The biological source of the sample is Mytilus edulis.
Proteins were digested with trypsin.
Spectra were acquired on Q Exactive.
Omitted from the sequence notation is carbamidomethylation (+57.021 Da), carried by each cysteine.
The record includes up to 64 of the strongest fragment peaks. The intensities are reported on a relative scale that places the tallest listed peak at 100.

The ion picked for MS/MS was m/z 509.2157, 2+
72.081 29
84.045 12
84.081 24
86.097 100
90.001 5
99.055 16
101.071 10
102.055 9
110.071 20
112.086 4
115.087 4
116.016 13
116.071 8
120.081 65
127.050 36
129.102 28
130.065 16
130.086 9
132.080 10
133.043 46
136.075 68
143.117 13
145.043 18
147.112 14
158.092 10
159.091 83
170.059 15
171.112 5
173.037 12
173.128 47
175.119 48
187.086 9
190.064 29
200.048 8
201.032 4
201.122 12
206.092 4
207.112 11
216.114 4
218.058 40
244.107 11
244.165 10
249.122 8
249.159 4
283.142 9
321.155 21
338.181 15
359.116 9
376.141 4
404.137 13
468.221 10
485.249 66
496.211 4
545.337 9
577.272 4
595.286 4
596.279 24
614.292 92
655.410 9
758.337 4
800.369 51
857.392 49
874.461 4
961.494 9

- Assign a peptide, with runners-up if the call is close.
  CGWEFYR
Confidence: firm

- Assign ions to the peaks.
  84.045 (immonium E-H2O), 102.055 (immonium E), 112.086 (immonium R-NH3), 120.081 (immonium F), 133.043 (a1), 136.075 (immonium Y), 158.092 (y1-NH3), 159.091 (immonium W), 175.119 (y1), 190.064 (a2), 200.048 (b2-H2O), 216.114 (int. GW-CO), 218.058 (b2), 244.107 (int. GW), 321.155 (y2-NH3), 338.181 (y2), 376.141 (a3), 404.137 (b3), 468.221 (y3-NH3), 485.249 (y3), 596.279 (y4-H2O), 614.292 (y4), 800.369 (y5), 857.392 (y6)

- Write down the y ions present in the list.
  y1, y2, y3, y4, y5 and y6.

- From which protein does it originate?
  NADH dehydrogenase [ubiquinone] 1 alpha subcomplex subunit 8 (MEDL_1423, A0A8S3PQ71), residues 68 to 74.

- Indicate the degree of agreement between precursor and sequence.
  Calc. m/z 509.2160, error -0.6 ppm.